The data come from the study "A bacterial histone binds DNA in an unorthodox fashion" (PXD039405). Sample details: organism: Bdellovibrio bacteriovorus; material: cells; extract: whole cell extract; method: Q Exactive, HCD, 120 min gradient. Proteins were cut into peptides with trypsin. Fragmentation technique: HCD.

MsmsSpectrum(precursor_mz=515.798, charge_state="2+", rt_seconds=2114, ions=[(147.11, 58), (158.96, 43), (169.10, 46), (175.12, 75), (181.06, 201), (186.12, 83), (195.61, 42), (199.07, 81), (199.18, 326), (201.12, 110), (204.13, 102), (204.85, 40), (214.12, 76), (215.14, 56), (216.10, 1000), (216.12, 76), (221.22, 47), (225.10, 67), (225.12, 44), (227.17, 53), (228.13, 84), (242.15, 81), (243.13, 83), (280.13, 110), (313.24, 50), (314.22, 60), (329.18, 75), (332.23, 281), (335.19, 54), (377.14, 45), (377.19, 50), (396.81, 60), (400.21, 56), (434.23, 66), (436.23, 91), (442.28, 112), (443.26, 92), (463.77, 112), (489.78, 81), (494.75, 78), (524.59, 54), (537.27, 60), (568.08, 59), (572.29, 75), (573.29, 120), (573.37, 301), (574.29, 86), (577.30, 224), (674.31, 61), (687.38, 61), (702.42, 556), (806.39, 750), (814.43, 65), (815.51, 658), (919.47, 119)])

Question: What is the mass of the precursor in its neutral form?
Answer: First m/z − 1.00728, then × 2: 1029.581 Da.

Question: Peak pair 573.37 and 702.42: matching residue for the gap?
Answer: The interval measures 129.05 and matches glutamate (E), residue mass 129.04.

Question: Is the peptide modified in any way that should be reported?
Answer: The answer is no.

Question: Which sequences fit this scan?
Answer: {"NTLEAGLKGK": "99%"}

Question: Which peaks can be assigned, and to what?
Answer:
* 147.11 = y_1
* 186.12 = y_2-H2O
* 199.07 = b_2-NH3
* 204.13 = y_2
* 215.14 = internal-TL
* 216.10 = b_2
* 225.12 = internal-LE-H2O
* 242.15 = internal-AGL
* 243.13 = internal-LE
* 314.22 = y_3-H2O
* 329.18 = b_3
* 332.23 = y_3
* 434.23 = b_9-NH3^2+
* 573.37 = y_6
* 702.42 = y_7
* 815.51 = y_8

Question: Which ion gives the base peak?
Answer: m/z 216.10 is labelled b_2, which refers to the first 2 residues (NT), charge 1+.

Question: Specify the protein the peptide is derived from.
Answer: Glutathione S-transferase (B9G79_01570, A0A1Z3N4E0, Bdellovibrio bacteriovorus), residues 138 to 147.